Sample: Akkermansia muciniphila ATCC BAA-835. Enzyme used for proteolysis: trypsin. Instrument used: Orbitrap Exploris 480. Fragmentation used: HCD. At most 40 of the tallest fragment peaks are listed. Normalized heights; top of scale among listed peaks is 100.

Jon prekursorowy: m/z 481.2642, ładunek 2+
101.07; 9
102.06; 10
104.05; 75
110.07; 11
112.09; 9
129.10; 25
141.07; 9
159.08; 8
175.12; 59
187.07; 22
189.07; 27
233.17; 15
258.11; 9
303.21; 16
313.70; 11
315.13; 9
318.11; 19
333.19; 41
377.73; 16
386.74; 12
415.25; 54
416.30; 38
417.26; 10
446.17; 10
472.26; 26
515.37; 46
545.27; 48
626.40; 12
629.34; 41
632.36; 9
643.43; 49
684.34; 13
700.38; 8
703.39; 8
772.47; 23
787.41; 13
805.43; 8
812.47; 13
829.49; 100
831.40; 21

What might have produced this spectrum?
IFRPDASR
Match probability: 0.95

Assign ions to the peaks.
{"112.09": "immonium R-NH3", "175.12": "y_1", "233.17": "a_2", "333.19": "y_3", "417.26": "b_3", "472.26": "prec-H2O++", "545.27": "y_5", "629.34": "b_5", "684.34": "y_6-NH3", "700.38": "b_6", "787.41": "b_7"}
Further peaks fit a co-eluting peptide: MGEQVLKR, 2+, precursor 480.77. Ions: b_2 189.07, y_2 303.21, b_3 318.11, y_3 416.30, b_4 446.17, y_4 515.37, y_5 643.43, y_6 772.47, y_7 829.49